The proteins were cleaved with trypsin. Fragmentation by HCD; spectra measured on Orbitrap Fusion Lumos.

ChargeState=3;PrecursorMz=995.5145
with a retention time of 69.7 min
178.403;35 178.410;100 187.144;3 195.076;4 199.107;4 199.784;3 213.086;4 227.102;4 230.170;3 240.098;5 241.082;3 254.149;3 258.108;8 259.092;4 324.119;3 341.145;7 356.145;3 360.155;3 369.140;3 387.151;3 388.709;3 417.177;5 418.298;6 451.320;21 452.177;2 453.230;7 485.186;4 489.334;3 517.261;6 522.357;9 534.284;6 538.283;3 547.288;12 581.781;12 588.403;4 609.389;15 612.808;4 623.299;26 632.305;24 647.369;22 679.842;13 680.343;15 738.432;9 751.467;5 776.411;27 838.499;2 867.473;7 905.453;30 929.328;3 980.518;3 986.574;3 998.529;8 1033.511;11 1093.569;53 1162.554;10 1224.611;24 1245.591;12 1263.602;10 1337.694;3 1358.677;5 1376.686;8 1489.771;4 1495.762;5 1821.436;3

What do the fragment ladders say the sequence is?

Precursor m/z 995.5145 at 3+ works out to 2983.522 Da neutral mass.

y ions: C-terminus first, starting mass water plus a proton (19.018):
y1 451.320: +432.302 = K(+304.21)
y2 522.357: +71.037 = A
y3 609.389: +87.032 = S
y4 738.432: +129.043 = E
y5 867.473: +129.041 = E
y7 1093.569: +226.096 = a gap that may be E + P (this step gives no order)
y8 1224.611: +131.042 = M
y9 1337.694: +113.083 = L/I
y11 1495.762: +158.068 = a gap that may be A + S, or G + T (this step gives no order)
Gap from the last y ion to MH+: 1488.77 = a gap, not read here

b series, read from the N-terminus, starting from a proton (1.007):
b2 534.284: +533.277 = a gap that may be D + N, after taking off the terminal +304.21 (this step gives no order)
b3 647.369: +113.085 = L/I
b4 776.411: +129.042 = E
b5 905.453: +129.042 = E
b6 1033.511: +128.058 = Q
b7 1162.554: +129.043 = E
b8 1263.602: +101.048 = T
b9 1376.686: +113.084 = L/I
b10 1489.771: +113.085 = L/I

The steps fix [533.277 Da]LEEQETLL[158.068 Da]LM[226.096 Da]EESAK(+304.21), where a mass stands for residues that they leave open. Mass does not tell L from I, so L stands for either.

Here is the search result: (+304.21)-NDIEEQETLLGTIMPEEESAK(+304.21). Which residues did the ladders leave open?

533.277 Da is (+304.21)-ND, whose residues add up to 533.277.
158.068 Da is GT, whose residues add up to 158.069.
226.096 Da is PE, whose residues add up to 226.095.
Its calculated mass is 2983.519 Da, and the precursor gives 2983.522.

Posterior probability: 99%
Ions assigned:
internal-PE-CO	199.107
internal-PE	227.102
internal-EQ-H2O	240.098
internal-EE-H2O	241.082
internal-EQ	258.108
internal-EE	259.092
internal-PEE	356.145
internal-EEQ-H2O	369.140
internal-EEQ	387.151
y1	451.320
internal-PEEE	485.186
b2-NH3	517.261
y2	522.357
b2	534.284
y7-H2O^2	538.283
y7^2	547.288
y3	609.389
y8^2	612.808
b3	647.369
y4	738.432
b4	776.411
y5	867.473
b5	905.453
b6	1033.511
y7	1093.569
b7	1162.554
y8	1224.611
b8-H2O	1245.591
b8	1263.602
y9	1337.694
b9-H2O	1358.677
b9	1376.686
b10	1489.771
y11	1495.762